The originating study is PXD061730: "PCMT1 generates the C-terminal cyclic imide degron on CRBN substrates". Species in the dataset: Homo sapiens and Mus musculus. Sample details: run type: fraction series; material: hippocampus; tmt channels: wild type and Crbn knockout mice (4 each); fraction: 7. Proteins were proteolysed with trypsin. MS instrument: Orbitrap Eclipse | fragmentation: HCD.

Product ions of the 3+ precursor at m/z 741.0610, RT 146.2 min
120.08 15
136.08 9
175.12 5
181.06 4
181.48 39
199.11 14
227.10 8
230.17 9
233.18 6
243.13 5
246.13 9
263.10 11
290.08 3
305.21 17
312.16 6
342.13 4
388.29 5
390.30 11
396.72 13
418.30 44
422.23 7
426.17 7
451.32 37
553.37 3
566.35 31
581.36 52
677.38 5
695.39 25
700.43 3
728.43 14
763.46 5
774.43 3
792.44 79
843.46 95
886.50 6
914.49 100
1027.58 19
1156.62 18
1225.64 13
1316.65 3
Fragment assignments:
- y1, 451.32
- y2, 566.35
- y3, 695.39
- y4, 792.44
- y4(2+), 396.72
- b1, 418.30
- b2, 581.36
- b3, 728.43
- b4, 843.46
- b5, 914.49
- b6, 1027.58
- b7, 1156.62
- b8, 1316.65
- y3-H2O, 677.38
- y4-H2O, 774.43
- a1, 390.30
- a2, 553.37
- a3, 700.43
- a5, 886.50
- int(PE-CO), 199.11
- int(PE), 227.10
- int(LE), 243.13
- int(FD), 263.10
- int(EC(cam)), 290.08
- int(PED), 342.13
- int(YFD), 426.17
- imm. F, 120.08
- imm. Y, 136.08
- intact tag, 305.21
Ranked matches:
1. (tmtpro)-LYFDALEC(cam)LPEDK(tmtpro)	0.99
Molecular formula: C89[13C]14H159N17[15N]4O30S
Calculated mass: 2220.1634 Da
Bond coverage: 12 of 12
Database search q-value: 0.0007
Termini: one end was not made by the enzyme
Stretches of unproven order: none